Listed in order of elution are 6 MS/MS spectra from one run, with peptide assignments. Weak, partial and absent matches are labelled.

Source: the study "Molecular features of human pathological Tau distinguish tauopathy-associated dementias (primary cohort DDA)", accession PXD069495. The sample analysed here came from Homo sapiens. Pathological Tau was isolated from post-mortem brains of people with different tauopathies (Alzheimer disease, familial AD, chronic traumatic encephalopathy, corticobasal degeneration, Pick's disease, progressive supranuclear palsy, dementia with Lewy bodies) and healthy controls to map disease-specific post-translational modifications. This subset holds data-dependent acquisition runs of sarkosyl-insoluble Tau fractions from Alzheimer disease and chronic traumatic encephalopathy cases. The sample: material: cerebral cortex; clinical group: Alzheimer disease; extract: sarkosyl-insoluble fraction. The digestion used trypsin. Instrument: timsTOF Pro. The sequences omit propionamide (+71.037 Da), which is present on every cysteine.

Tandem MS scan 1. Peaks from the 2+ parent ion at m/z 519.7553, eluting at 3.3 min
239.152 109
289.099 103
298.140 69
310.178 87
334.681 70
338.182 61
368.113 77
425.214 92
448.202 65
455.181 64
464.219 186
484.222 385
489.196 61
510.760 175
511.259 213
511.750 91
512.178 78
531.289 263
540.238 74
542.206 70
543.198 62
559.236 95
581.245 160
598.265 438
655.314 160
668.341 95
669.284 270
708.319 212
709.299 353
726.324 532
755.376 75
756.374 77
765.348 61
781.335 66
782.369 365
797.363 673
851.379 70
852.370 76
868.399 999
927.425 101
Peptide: AVAAQNCYK
Confidence: very high
Close rivals: -
Calculated mass: 1037.4964 Da
Precursor mass error: -0.4 ppm
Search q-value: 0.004
Fragment matches:
868.399  y7
797.363  y6
726.324  y5
598.265  y4
484.222  y3
709.299  y5-NH3
581.245  y4-NH3
289.099  int NC
310.178  y2
851.379  y7-NH3

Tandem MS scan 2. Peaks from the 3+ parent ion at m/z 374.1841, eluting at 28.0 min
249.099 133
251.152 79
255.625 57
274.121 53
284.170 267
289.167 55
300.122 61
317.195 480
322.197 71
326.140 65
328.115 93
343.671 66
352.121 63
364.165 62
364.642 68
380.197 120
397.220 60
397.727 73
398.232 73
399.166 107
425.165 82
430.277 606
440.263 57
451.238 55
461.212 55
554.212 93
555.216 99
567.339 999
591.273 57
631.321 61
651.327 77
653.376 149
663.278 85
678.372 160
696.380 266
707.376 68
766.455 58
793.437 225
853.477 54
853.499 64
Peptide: PDDPEHLAAR
Confidence: very high
Close rivals: -
Calculated mass: 1119.5309 Da
Precursor mass error: -0.4 ppm
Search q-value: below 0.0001
Fragment matches:
567.339  y5
430.277  y4
317.195  y3
284.170  y5++
696.380  y6
793.437  y7
678.372  y6-H2O
380.197  int EHL
554.212  b5
328.115  b3
425.165  b4
251.152  int HL
364.165  int PEH
300.122  a3
397.220  y7++

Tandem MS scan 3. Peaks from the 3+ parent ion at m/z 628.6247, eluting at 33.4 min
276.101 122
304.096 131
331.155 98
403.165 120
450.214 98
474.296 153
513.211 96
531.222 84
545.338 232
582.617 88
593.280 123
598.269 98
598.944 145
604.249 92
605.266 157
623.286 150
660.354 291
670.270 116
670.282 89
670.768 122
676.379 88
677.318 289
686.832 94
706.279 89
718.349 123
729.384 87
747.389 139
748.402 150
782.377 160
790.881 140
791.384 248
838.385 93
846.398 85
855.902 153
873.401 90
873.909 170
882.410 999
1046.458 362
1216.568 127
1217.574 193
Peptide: CEVQHGIDDS[-18.0106]SDAVEVK
Confidence: very low
Close rivals: CEVQHGID[-18.0106]DSSDAVEVK (very low); CEVQHGIDD[-18.0106]SSDAVEVK (very low)
Positional isomers that this scan does not fully resolve.
Fragment matches (best match):
1046.458  y10
660.354  y6
677.318  y13++
791.384  y15++ M+1
474.296  y4
790.881  y15++
747.389  y7
304.096  b2
1216.568  y12
276.101  a2
670.768  b12++ M+1
403.165  b3
670.270  b12++
513.211  b4-H2O
838.385  b7
729.384  y7-H2O
846.398  y16-H2O++
531.222  b4

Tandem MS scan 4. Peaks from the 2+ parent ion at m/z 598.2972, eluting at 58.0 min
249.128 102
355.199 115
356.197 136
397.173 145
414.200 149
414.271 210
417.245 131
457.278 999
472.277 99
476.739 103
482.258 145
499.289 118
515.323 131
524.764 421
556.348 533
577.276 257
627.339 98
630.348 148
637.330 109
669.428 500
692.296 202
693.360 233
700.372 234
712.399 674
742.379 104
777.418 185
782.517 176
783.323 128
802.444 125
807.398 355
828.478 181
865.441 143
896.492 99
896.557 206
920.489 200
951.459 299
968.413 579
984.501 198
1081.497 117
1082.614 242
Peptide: FPCFDTPAVK
Confidence: high
Close rivals: -
Calculated mass: 1194.5743 Da
Precursor mass error: +4.6 ppm
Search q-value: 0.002
Fragment matches:
524.764  y9++
951.459  y8
414.271  y4
777.418  y7
630.348  y6
515.323  y5

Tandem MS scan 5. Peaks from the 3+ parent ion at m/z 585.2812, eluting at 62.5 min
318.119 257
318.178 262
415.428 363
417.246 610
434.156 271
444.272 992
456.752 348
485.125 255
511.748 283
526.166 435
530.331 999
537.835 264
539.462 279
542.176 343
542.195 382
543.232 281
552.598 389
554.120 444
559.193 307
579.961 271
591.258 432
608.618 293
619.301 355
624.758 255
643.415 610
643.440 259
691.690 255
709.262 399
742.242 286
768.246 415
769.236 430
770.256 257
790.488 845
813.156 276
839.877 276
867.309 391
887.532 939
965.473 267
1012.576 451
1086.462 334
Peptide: VKEDENVPFLLVGNK + an iron(III) ion in place of three protons (+52.911 Da) (site open)
Confidence: high
Close rivals: -
Fragment matches:
530.331  y5
444.272  y8++
887.532  y8
790.488  y7
417.246  y4
643.415  y6
768.246  b6
867.309  b7
434.156  b7++
318.178  y3

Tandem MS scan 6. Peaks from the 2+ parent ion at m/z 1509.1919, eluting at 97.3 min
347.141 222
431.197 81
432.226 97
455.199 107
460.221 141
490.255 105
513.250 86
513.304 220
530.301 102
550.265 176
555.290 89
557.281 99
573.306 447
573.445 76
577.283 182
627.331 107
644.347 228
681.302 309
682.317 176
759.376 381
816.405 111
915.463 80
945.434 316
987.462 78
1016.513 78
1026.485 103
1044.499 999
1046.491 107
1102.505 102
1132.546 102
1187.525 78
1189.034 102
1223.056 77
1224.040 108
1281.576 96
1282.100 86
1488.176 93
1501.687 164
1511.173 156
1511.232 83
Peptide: MNTLLAN[+0.9840]GEVPGLFEGDEYATLMTQCK
Confidence: high
Close rivals: -
Calculated mass: 3016.3868 Da
Precursor mass error: -5.8 ppm
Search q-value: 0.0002
Fragment matches:
1044.499  b10
573.306  b5
759.376  b7
945.434  b9
681.302  y5
644.347  b6
347.141  b3
550.265  y4
460.221  b4
816.405  b8
1026.485  b10-H2O
432.226  a4
555.290  b5-H2O
987.462  y17++
1016.513  a10
1187.525  y21++
1223.056  y22++